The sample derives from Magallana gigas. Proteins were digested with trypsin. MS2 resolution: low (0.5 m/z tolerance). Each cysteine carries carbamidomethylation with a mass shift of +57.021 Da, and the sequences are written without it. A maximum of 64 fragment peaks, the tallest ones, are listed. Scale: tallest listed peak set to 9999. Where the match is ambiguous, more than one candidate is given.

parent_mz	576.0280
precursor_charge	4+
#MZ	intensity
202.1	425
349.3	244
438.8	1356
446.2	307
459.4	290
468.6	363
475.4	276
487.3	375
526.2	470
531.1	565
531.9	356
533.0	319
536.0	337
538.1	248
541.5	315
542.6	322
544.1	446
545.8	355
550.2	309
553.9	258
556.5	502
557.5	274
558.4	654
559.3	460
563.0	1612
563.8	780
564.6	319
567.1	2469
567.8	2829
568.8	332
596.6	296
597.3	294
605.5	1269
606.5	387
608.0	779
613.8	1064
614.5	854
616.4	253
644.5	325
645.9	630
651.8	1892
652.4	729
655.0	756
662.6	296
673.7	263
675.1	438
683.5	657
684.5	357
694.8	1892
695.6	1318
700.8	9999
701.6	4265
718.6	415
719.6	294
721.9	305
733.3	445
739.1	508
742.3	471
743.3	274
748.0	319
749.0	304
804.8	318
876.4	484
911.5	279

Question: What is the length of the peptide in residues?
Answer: The peptide is 20 residues long.

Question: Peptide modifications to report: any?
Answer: No modification to report.

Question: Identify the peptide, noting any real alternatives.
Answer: SNFNSEKEGVMQHTSLVEHK (prob. 0.99)

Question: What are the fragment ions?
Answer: 700.8 is y18³⁺ | 651.8 is y17³⁺ | 605.5 is y10²⁺ | 613.8 is y16³⁺ | 202.1 is b2 | 550.2 is b5

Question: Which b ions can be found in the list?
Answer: b2 and b5.

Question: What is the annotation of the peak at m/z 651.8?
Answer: At m/z 651.8 the ion is y17³⁺, which denotes the last 17 residues (NSEKEGVMQHTSLVEHK), charge 3+.

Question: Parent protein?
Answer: RING-type E3 ubiquitin transferase (CGI_10007125, K1R9W0), residues 81 to 100.

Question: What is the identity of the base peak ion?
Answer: The ion y18³⁺ accounts for m/z 700.8: the last 18 residues (FNSEKEGVMQHTSLVEHK), charge 3+.